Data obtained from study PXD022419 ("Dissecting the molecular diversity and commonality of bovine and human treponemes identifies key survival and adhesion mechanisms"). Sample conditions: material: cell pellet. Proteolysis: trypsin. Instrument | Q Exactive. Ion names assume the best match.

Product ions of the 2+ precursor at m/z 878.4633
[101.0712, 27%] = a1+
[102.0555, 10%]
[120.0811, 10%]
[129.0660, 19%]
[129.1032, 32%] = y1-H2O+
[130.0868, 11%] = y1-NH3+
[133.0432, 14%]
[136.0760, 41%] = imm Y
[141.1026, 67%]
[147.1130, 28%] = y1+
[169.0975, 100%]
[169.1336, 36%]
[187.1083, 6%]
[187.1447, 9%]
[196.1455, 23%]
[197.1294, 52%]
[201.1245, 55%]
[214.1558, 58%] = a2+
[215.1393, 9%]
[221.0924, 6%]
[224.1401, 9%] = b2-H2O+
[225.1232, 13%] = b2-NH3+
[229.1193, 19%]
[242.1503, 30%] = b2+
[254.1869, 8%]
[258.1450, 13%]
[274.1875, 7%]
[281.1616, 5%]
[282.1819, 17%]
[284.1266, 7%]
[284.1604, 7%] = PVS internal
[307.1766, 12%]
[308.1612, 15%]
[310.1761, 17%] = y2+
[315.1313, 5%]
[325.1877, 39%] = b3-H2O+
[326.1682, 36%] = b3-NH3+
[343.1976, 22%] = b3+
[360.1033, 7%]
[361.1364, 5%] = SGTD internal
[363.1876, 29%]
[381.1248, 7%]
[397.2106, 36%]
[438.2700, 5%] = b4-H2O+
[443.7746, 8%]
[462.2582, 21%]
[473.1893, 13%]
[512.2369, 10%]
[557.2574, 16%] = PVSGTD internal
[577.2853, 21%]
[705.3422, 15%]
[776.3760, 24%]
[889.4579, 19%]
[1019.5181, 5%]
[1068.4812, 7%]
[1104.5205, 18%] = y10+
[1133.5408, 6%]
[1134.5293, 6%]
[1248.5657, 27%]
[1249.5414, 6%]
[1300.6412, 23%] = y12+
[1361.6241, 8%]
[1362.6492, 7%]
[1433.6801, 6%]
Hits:
1) QITLPVSGTDLSAYYK, 0.90
Elemental formula: C80H126N18O26
Calculated mass: 1754.9091 Da
Precursor error: +1.7 ppm
Intensity explained: 35%
Bonds covered: 6 of 15
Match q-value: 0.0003
Precursor neutral mass: 1754.912 Da
Order not fixed by the main ion series: Q1-I2, P5-V6, S7-Y14
Probably co-isolated: DLPAIDDELAQDVSEK (2+), giving 229.1193 b2+ | 363.1876 y3+ | 397.2106 b4+ | 462.2582 y4+ | 577.2853 y5+ | 705.3422 y6+ | 776.3760 y7+ | 889.4579 y8+ | 1248.5657 y11+